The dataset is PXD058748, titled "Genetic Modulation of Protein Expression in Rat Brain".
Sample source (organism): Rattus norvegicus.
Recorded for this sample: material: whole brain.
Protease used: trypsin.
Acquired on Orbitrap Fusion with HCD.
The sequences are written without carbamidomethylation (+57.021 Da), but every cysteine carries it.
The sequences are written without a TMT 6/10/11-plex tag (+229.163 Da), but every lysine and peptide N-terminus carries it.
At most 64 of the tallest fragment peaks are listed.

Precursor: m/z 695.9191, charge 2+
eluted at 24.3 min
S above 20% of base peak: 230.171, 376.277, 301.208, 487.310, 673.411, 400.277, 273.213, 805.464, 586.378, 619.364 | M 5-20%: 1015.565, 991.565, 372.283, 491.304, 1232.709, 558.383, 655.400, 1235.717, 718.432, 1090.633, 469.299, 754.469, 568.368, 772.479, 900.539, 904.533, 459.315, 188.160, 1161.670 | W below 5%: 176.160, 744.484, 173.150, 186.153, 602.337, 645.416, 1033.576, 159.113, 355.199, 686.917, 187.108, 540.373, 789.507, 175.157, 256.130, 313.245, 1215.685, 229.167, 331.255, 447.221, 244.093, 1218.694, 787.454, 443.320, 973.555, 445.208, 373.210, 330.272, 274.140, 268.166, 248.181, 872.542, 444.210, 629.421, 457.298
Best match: AVSVSVQDK [99%]
Modifications: only the fixed ones
Molecular formula: C55[13C]8H109N13[15N]2O19
Error: +0.2 ppm
Backbone bonds with an ion: 8 of 8
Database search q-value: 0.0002
Precursor neutral mass: 1389.824 Da
Interpreted peaks: 159.113 int(VS-CO), 187.108 int(VS), 230.171 intact tag, 244.093 int(QD), 256.130 int(SVS-H2O), 273.213 a1, 274.140 int(SVS), 301.208 b1, 372.283 a2, 373.210 int(VSVS), 376.277 y1, 400.277 b2, 459.315 a3, 469.299 b3-H2O, 487.310 b3, 491.304 y2, 558.383 a4, 568.368 b4-H2O, 586.378 b4, 602.337 y3-NH3, 619.364 y3, 645.416 a5, 655.400 b5-H2O, 673.411 b5, 686.917 precursor-H2O++, 718.432 y4, 744.484 a6, 754.469 b6-H2O, 772.479 b6, 787.454 y5-H2O, 805.464 y5, 872.542 a7, 900.539 b7, 904.533 y6, 973.555 y7-H2O, 991.565 y7, 1015.565 b8, 1090.633 y8